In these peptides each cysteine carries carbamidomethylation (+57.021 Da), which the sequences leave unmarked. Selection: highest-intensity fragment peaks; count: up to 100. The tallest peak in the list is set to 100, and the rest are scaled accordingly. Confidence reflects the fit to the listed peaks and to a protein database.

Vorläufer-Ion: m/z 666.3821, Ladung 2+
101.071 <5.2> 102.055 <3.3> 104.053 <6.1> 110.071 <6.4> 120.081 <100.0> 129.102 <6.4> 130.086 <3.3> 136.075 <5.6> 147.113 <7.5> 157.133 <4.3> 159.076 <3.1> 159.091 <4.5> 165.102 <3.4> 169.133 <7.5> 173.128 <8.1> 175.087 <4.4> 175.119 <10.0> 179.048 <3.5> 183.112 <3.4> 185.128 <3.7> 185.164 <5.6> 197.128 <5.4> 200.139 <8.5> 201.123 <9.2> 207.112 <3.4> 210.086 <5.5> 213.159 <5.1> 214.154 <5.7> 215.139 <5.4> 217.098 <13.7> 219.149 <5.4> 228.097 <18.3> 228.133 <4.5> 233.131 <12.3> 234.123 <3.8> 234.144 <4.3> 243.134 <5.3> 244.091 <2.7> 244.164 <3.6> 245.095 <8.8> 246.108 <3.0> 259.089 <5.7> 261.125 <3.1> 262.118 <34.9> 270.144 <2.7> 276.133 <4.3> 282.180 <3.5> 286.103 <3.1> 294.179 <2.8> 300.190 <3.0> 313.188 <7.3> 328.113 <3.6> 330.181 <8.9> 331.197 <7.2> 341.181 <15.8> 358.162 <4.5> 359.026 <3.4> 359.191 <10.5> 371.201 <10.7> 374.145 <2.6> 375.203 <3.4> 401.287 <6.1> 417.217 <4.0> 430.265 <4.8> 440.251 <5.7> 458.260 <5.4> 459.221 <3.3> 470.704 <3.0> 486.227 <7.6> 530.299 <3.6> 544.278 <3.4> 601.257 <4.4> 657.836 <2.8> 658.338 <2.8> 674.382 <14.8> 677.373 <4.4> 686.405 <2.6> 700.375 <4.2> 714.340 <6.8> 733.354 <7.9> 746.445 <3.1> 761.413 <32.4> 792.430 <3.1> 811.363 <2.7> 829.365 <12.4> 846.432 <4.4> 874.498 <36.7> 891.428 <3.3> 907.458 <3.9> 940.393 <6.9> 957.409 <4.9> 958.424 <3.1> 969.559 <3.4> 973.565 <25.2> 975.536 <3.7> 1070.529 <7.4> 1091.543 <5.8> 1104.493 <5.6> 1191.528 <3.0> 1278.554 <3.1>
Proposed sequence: ASSIVISGTDIIR [confident, 99%]
Elemental formula: C57H102N16O20
Calculated monoisotopic mass: 1330.7456 Da
Mass error: +3.0 ppm
Explained intensity: 27%
Backbone bonds with an ion: 8 of 12
Order taken from the database: A1-S2, G8-D10
Ion assignments: b2 159.076, y1 175.119, b3-H2O 228.097, b3 246.108, int(SIV-H2O) 282.180, int(SIV) 300.190, a4 331.197, b4-H2O 341.181, b4 359.191, y3 401.287, a5 430.265, b5-H2O 440.251, b5 458.260, y6 674.382, y7 761.413, y8 874.498, y9 973.565

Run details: The sample was obtained from Arabidopsis thaliana. Conditions of this sample: material: anthers; time: flower stage 12-15; genotype: QQS overexpression (35S:QQS-Flag); extract: anti-FLAG immunoprecipitation. Digestion of the proteins employed trypsin. The peptide ions were fragmented by HCD; the mass spectrometer was LTQ.